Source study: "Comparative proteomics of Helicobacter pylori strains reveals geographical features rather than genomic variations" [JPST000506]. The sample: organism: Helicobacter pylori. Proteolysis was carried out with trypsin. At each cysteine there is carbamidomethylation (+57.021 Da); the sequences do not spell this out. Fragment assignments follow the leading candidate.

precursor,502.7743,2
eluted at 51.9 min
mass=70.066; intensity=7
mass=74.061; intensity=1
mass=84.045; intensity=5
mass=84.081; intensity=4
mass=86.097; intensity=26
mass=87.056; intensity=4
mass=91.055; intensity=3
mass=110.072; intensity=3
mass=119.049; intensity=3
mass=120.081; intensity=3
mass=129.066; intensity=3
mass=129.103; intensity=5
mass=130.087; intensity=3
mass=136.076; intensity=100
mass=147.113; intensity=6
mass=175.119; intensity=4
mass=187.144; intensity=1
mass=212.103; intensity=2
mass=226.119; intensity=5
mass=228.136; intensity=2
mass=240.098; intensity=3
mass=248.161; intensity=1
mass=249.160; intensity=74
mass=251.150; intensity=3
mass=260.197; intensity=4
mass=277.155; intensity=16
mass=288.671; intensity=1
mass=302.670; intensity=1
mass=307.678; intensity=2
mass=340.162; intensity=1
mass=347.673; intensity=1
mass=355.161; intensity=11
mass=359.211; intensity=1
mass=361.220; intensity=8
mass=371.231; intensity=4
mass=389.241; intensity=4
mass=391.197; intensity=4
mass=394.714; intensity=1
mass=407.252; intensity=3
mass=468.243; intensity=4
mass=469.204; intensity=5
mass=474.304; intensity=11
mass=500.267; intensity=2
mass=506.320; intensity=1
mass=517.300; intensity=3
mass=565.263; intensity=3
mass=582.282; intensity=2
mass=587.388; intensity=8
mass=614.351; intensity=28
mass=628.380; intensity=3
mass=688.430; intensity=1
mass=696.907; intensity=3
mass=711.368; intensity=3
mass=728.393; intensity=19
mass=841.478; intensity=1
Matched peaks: 147.113 [y1]; 260.197 [y2]; 389.241 [y3]; 517.300 [y4]; 614.351 [y5]; 307.678 [y5^2+]; 728.393 [y6]; 841.478 [y7]; 277.155 [b2]; 391.197 [b3]; 129.103 [y1-H2O]; 130.087 [y1-NH3]; 371.231 [y3-H2O]; 500.267 [y4-NH3]; 711.368 [y6-NH3]; 249.160 [a2]; 212.103 [int. NP]; 226.119 [int. PQ]; 228.136 [int. LN]; 340.162 [int. NPQ]; 355.161 [int. PQE]; 468.243 [int. PQEL]; 469.204 [int. NPQE]; 70.066 [imm. P]; 84.045 [imm. E-H2O]; 84.081 [imm. K-NH3]; 86.097 [imm. L/I]; 87.056 [imm. N]; 136.076 [imm. Y]
Assignment: YLNPQELK
Probability correct: 0.99
Theoretical neutral mass: 1003.5338 Da; Error: +0.2 ppm; Share of listed intensity explained: 82%; Cleavages seen: 7 of 7; Precursor neutral mass: 1003.534 Da; Residues the ladder does not order: none
Probably co-isolated: IHRVPNTTLISVR, charge 3, m/z 502.64; its peaks: 175.119 [y1]; 251.150 [b2]; 361.220 [y3]; 407.252 [b3]; 474.304 [y4]; 506.320 [b4]; 587.388 [y5]